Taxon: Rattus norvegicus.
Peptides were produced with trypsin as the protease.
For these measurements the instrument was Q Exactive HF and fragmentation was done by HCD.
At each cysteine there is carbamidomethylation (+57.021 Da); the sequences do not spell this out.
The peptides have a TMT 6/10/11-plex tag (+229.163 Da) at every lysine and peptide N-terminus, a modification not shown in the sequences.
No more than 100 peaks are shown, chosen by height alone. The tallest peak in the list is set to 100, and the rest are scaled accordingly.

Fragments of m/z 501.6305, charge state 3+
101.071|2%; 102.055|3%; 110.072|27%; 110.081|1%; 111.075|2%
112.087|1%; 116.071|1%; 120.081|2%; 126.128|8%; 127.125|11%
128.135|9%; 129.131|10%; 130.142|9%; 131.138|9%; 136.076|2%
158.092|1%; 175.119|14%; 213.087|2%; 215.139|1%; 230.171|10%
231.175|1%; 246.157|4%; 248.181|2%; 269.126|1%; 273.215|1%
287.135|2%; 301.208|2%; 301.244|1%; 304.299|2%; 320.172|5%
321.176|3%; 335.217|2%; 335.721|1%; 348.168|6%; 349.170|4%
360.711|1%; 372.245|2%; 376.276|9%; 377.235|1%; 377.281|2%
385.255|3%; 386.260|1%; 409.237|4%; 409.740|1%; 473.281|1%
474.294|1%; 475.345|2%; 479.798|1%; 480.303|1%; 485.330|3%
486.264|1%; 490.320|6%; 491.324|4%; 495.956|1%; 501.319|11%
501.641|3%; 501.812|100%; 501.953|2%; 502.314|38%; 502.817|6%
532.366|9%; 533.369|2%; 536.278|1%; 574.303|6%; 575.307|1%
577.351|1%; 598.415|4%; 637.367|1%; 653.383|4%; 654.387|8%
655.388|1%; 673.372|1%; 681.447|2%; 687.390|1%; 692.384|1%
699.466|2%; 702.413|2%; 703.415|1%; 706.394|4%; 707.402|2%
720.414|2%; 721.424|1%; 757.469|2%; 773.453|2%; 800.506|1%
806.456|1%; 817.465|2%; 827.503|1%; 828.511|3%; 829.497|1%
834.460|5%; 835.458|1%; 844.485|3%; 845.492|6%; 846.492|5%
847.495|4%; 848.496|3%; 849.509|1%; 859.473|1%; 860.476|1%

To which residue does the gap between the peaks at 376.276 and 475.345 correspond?
The observed gap, 99.069, agrees with the residue mass of valine (V), 99.068.

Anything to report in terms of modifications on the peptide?
No, none to report.

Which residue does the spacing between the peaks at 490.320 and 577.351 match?
For a gap of 87.031, the match is serine (S), with residue mass 87.032.

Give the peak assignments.
Q immonium at 101.071, E immonium at 102.055, H immonium at 110.072, H immonium 13C at 111.075, F immonium at 120.081, reporter ion at 126.128, reporter ion at 127.125, reporter ion at 128.135, reporter ion at 129.131, reporter ion at 130.142, reporter ion at 131.138, intact tag at 230.171, intact tag 13C at 231.175, y4++ at 335.217, y4++ 13C at 335.721, y1 at 376.276, b1 at 377.235, y1 13C at 377.281, y2 at 475.345, b6++ at 486.264, b2 at 490.320, b2 13C at 491.324, precursor-NH3+++ at 495.956, y3 at 532.366, y3 13C at 533.369, b3 at 577.351, b4 at 706.394, b4 13C at 707.402, a5 at 806.456, b5 at 834.460, b5 13C at 835.458

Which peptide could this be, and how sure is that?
{"FLSEQHGVK": 0.99}

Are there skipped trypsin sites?
No.